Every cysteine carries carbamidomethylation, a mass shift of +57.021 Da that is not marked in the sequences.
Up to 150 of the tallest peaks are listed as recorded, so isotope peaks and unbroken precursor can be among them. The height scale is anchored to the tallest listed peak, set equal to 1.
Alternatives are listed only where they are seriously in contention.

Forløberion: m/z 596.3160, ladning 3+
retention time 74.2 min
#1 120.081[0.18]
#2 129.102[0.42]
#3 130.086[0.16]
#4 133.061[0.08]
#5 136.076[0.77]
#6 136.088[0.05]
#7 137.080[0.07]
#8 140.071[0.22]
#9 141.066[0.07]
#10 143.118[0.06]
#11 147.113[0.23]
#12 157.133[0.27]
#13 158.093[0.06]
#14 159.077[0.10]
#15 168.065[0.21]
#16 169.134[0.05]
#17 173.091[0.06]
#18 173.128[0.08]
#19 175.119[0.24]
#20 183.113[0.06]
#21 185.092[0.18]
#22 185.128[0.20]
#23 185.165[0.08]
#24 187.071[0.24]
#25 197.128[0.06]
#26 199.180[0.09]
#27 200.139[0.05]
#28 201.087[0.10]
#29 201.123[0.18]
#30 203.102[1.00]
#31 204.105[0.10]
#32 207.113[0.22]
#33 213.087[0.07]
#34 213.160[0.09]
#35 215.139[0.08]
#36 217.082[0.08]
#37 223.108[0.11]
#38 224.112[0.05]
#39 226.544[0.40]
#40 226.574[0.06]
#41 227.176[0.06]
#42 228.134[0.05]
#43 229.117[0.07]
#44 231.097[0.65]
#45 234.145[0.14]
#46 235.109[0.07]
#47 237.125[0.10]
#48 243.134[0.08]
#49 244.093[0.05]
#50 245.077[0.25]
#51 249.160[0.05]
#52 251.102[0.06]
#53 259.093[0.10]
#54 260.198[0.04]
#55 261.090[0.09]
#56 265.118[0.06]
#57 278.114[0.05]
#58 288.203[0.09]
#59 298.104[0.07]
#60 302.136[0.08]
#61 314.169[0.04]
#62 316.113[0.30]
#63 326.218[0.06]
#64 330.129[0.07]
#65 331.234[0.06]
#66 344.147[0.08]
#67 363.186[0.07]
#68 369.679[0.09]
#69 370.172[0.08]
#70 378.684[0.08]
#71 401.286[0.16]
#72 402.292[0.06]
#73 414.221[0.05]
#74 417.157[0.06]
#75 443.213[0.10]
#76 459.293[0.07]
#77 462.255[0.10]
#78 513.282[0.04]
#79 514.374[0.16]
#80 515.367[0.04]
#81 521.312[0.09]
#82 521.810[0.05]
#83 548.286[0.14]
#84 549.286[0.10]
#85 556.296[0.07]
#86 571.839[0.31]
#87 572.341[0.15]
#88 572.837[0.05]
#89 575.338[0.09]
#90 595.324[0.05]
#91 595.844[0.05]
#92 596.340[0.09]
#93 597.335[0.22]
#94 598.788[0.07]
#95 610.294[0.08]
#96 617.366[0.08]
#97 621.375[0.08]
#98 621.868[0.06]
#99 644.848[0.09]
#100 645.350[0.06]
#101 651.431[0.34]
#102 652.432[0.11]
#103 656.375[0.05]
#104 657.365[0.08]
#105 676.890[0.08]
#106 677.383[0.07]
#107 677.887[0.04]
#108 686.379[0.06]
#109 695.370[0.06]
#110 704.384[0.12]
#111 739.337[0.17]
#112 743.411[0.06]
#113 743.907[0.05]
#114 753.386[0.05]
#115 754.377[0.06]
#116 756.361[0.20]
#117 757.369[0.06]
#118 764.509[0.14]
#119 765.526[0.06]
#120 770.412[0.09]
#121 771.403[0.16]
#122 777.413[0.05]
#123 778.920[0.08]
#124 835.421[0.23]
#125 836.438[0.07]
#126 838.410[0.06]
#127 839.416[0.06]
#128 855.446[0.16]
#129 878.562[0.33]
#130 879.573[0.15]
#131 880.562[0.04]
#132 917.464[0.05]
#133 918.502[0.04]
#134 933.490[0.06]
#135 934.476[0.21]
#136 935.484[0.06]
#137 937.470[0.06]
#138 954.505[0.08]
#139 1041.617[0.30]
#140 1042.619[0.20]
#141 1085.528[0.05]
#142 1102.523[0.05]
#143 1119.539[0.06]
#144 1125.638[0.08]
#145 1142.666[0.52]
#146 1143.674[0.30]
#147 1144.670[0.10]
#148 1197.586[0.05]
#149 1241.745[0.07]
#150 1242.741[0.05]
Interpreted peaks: Y immonium = 136.076; Y immonium M+1 = 137.080; y1-NH3 = 158.093; y1 = 175.119; a2 = 203.102; a2 M+1 = 204.105; b2-H2O = 213.087; b2 = 231.097; y2 = 288.203; internal-EAD-H2O = 298.104; b3 = 302.136; internal-EAD = 316.113; y5²⁺ = 326.218; internal-DEV = 344.147; y3 = 401.286; y3 M+1 = 402.292; b4 = 417.157; y4 = 514.374; y8²⁺ = 521.312; y8²⁺ M+1 = 521.810; y9²⁺ = 571.839; y9²⁺ M+1 = 572.341; y10²⁺ = 621.375; y5 = 651.431; y5 M+1 = 652.432; y11-H2O²⁺ = 676.890; y11-NH3²⁺ = 677.383; y11-NH3²⁺ M+1 = 677.887; y12²⁺ = 743.411; y12²⁺ M+1 = 743.907; y6 = 764.509; y13-NH3²⁺ = 770.412; y13²⁺ = 778.920; y7 = 878.562; y8 = 1041.617; y8 M+1 = 1042.619; y9-NH3 = 1125.638; y9 = 1142.666; y9 M+1 = 1143.674; y9 M+2 = 1144.670; y10 = 1241.745; y10 M+1 = 1242.741
Best candidate: TEADEVTYNLHIIIR (confidence 0.99)
Molecular formula: C79H127N21O26 | Monoisotopic mass: 1785.9261 Da | Bonds covered: 13 of 14 | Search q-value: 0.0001 | Taxon: Fervidobacterium pennivorans | Measured neutral mass: 1785.926 Da
Probably mixed in: QDIRNEVVMEIVESK (3+), giving y1 = 147.113; y2 = 234.145; b2 = 244.093; y3 = 363.186; y4 = 462.255; b4 = 513.282; y5 = 575.338; y6 = 704.384; b6 = 756.361; y7 = 835.421; b8 = 954.505

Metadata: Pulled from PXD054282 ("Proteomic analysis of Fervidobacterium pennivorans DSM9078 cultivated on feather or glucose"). Species of origin: Fervidobacterium pennivorans DSM 9078. Digestion was done with trypsin. Instrument: Orbitrap Exploris 480.